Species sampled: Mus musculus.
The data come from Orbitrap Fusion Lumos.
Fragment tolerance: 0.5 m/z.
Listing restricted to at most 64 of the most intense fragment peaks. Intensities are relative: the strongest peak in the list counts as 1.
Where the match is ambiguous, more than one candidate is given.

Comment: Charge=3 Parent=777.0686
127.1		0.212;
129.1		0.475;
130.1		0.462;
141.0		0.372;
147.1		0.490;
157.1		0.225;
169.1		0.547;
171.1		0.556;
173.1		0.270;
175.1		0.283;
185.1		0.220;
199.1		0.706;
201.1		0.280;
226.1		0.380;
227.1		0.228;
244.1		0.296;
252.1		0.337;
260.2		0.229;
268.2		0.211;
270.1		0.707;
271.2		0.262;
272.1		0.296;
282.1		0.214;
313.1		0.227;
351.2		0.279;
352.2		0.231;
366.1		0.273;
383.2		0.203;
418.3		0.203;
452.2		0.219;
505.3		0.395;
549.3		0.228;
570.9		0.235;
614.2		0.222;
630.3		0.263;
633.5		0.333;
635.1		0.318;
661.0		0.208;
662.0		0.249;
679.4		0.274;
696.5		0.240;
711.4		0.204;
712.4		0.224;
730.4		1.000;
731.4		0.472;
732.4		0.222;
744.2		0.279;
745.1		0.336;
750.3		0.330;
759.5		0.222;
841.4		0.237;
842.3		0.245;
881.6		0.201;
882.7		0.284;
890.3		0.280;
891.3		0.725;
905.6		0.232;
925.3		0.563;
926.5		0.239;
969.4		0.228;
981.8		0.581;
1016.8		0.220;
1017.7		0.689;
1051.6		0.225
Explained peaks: 147.1 y1 | 260.2 y2 | 418.3 y4 | 505.3 y5 | 633.5 y6 | 730.4 y7 | 842.3 y15++ | 199.1 b2 | 270.1 b3 | 383.2 b4 | 129.1 y1-H2O | 712.4 y7-H2O | 841.4 y8-NH3 | 981.8 y18-H3PO4++ | 252.1 b3-H2O | 452.2 b5-H3PO4 | 549.3 b6-H3PO4 | 171.1 a2 | 731.4 y7 13C
Best match: TPALS[Phospho]PQRPLTTQQPQSGTLK (prob. 90%); TPALSPQRPLT[Phospho]TQQPQSGTLK (prob. 5%)
PTMs: phosphorylation on S5
Formula: C97H166N29O35P
Residues the ladder does not order: T1-P2, S5-P6, Q7-Q14, G18-T19